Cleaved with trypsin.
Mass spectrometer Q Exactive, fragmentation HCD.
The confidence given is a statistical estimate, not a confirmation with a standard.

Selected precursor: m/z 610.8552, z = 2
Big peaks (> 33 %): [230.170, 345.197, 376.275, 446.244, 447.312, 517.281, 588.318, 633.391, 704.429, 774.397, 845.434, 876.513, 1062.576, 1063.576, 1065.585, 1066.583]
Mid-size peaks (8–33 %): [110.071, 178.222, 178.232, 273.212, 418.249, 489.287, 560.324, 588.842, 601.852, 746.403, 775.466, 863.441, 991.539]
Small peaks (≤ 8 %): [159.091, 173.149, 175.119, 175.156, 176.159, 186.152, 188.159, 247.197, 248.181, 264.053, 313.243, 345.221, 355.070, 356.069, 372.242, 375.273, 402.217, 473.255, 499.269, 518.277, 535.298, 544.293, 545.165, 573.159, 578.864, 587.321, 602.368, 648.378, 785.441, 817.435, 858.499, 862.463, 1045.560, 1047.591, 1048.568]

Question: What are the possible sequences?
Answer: [+229.1629]-N[+0.9840]TAAWAK[+229.1629] (99%)

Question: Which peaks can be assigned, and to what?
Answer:
159.09: imm(W)
230.17: cleaved tag
345.20: b1
376.28: y1
418.25: a2
446.24: b2
447.31: y2
489.29: a3
499.27: b3-H2O
517.28: b3
560.32: a4
588.32: b4
601.85: prec-H2O^2
633.39: y3
704.43: y4
746.40: a5
774.40: b5
775.47: y5
817.44: a6
845.43: b6
858.50: y6-H2O
876.51: y6

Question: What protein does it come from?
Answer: Serotransferrin (Tf, P12346), residues 565 to 571 (other genes whose proteins hold it: 1).

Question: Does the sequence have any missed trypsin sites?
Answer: Missed cleavages: none.

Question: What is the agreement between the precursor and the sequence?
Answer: The error is -0.7 ppm relative to the theoretical m/z of 610.8556.